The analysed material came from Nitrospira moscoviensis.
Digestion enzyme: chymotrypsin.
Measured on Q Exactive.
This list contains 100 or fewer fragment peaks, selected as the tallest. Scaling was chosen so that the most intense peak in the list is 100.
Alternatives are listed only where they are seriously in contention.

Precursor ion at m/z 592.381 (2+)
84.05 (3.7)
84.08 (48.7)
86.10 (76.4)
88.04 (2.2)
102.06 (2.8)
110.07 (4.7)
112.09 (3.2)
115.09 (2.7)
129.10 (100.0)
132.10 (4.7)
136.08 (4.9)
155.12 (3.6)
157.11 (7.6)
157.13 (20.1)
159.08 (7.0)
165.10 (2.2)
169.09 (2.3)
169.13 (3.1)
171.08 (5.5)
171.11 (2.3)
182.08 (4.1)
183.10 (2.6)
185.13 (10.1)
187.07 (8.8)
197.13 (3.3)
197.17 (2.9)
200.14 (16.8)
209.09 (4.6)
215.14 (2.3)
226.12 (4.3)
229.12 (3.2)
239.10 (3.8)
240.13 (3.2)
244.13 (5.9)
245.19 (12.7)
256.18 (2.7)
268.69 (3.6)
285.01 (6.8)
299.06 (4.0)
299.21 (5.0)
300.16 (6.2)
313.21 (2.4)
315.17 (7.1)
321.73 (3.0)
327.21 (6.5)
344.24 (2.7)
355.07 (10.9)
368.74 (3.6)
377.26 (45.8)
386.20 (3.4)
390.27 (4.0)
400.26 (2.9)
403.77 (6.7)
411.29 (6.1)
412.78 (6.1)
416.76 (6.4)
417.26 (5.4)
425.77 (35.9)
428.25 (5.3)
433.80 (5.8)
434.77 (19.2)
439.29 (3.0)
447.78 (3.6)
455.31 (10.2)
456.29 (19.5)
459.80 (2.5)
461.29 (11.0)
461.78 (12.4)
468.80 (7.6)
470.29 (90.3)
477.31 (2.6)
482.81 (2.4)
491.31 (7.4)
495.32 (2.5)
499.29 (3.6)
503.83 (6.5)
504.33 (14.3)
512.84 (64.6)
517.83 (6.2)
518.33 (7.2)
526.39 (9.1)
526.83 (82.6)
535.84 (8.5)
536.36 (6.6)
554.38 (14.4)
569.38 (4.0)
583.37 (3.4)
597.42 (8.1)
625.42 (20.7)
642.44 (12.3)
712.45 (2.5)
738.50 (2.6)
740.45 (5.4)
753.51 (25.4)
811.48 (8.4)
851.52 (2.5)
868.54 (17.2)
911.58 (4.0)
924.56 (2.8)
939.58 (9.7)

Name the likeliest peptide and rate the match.
#1 RVAKVAKDAIL	confident

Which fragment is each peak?
84.08 imm K-NH3, 86.10 imm L/I, 88.04 imm D, 112.09 imm R-NH3, 132.10 y(1), 157.13 int AI-CO, 159.08 int DA-CO, 171.11 int VA, 185.13 int AI, 187.07 int DA, 200.14 int AK, 244.13 int KD, 245.19 y(2), 256.18 b(2), 268.69 b(5)-H2O 2+, 300.16 int DAI, 313.21 b(6) 2+, 315.17 int AKD, 327.21 b(3), 368.74 b(7)-NH3 2+, 377.26 b(7) 2+, 386.20 int AKDA, 425.77 b(8)-H2O 2+, 428.25 int KDAI, 434.77 b(8) 2+, 455.31 b(4), 461.29 b(9)-H2O 2+, 461.78 b(9)-NH3 2+, 470.29 b(9) 2+, 517.83 b(10)-H2O 2+, 518.33 b(10)-NH3 2+, 526.39 a(5), 526.83 b(10) 2+, 536.36 b(5)-H2O, 554.38 b(5), 583.37 p-H2O 2+, 597.42 a(6), 625.42 b(6), 753.51 b(7), 851.52 b(8)-NH3, 868.54 b(8), 911.58 a(9), 939.58 b(9)

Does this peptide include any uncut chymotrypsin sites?
Missed cleavages: none.